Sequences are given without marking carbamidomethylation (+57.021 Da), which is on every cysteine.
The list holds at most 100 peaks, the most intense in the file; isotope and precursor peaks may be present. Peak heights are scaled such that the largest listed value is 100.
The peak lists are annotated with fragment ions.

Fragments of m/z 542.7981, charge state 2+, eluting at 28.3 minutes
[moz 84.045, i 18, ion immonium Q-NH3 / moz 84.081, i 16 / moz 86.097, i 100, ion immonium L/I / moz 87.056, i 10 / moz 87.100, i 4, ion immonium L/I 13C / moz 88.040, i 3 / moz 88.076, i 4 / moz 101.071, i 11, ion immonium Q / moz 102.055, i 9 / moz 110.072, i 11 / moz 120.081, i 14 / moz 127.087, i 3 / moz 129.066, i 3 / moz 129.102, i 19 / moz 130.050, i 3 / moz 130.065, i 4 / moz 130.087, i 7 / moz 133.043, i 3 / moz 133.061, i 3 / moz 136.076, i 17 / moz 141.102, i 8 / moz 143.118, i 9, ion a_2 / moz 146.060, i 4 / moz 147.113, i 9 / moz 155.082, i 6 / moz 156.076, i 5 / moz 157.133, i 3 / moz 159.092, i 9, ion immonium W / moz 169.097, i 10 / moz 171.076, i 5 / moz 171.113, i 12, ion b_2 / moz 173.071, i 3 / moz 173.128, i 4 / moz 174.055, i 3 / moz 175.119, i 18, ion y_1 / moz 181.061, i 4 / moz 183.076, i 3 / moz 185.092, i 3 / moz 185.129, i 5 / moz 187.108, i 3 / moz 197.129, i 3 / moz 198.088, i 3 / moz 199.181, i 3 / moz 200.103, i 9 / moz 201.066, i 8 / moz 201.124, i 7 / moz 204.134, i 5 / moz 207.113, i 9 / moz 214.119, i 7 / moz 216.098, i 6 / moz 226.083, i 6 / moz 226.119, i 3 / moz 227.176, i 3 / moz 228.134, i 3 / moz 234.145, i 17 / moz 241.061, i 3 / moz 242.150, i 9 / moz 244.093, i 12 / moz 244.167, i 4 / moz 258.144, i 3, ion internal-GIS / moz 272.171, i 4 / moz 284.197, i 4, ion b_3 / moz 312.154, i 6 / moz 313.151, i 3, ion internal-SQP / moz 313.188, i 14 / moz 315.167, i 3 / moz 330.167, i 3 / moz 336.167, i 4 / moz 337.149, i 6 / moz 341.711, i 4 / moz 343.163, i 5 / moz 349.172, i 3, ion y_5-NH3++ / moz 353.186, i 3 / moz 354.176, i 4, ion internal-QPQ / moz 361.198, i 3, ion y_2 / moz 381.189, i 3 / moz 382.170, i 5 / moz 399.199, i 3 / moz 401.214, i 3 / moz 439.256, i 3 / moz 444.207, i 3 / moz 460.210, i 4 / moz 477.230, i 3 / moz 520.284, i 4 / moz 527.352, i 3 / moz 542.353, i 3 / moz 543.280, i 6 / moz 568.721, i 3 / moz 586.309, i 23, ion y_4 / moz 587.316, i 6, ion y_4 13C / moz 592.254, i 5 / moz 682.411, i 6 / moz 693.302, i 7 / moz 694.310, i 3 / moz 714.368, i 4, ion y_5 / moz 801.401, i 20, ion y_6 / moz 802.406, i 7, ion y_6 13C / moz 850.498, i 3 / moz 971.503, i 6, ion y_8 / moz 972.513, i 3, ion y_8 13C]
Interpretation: IGISQPQWR
P(correct): 99%
Other possibilities: none
PTMs: none
Theoretical neutral mass: 1083.5825 Da
Precursor mass error: -0.8 ppm
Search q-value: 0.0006
Protein's organism: Homo sapiens
Measured neutral mass: 1083.582 Da
Cleavage: one end was not made by the enzyme
Residues whose order the peaks leave open: P6-Q7

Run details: The sample originates from Homo sapiens. Conditions of this sample: strain: HEK293T; material: cell lysate; genotype: overexpression of Flag-tagged CAD; treatment: HSV-1 infection. Cleaved with trypsin. Spectra from Q Exactive, fragmentation method HCD.